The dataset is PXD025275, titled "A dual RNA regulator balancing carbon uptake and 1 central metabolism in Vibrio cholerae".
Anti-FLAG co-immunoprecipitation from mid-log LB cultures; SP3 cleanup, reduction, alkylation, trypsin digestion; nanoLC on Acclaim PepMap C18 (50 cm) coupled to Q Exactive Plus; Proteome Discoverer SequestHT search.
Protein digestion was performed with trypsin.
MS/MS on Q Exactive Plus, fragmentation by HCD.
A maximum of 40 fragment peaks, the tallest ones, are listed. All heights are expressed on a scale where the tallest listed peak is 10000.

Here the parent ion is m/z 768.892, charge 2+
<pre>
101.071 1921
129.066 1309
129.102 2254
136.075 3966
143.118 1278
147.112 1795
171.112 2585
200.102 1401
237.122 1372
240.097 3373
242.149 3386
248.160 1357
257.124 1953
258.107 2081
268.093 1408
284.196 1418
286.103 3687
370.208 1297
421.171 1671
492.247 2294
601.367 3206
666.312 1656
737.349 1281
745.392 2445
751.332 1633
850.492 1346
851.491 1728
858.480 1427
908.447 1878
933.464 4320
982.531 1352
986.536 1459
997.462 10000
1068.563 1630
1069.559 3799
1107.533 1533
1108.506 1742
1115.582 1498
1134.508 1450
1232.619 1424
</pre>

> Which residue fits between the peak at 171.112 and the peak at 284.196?
The gap is 113.084, which matches leucine or isoleucine (L/I), residue mass 113.084.

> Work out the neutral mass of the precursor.
That works out to 1535.769 Da: (m/z − 1.00728) × 2.

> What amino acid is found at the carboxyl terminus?
K (lysine).

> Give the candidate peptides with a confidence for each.
AVIQQPYASSPM(+15.99)TK - 0.99

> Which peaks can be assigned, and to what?
147.11 [y1 +K], 248.16 [y2 +T], 492.25 [y4 +PM(+15.99)], 666.31 [y6 +SS], 737.35 [y7 +A], 997.46 [y9 +PY], 171.11 [b2 +AV], 284.20 [b3 +I], 129.10 [y1-H2O], 933.46 [y9-CH4SO], 143.12 [a2], 370.21 [internal IQQ], 101.07 [Q immonium], 136.08 [Y immonium]